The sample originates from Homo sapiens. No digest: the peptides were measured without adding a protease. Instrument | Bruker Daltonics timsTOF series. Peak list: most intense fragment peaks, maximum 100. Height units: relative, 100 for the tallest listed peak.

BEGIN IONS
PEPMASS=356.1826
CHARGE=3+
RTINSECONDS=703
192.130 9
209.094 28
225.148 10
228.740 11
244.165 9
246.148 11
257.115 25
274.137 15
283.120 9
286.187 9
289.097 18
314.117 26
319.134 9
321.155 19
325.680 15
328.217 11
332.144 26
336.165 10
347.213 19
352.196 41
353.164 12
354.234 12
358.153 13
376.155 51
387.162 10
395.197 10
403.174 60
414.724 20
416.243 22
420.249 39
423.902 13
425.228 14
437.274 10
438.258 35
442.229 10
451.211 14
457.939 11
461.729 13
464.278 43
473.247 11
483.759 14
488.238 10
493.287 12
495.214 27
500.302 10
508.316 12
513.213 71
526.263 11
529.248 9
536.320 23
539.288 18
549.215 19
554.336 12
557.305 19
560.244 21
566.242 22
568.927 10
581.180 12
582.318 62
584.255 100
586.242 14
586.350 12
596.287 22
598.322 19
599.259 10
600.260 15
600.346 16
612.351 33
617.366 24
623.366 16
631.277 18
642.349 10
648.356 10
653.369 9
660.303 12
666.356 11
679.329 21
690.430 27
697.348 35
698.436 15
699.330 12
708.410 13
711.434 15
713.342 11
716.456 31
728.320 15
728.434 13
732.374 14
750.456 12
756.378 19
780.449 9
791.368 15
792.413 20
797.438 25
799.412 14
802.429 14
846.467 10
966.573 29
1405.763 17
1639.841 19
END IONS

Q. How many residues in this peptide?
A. Peptide length = 9 residues.

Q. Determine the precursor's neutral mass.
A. Using (m/z − 1.00728) × 3, the mass is 1065.526 Da.

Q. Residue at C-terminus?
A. The residue is tyrosine (Y).

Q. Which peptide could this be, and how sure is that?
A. QQLLAHGHY
ID confidence: firm

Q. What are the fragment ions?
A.
  257.115 b2
  319.134 y2
  352.196 b3-H2O
  353.164 b3-NH3
  376.155 y3
  513.213 y4
  536.320 b5-H2O
  554.336 b5
  584.255 y5
  697.348 y6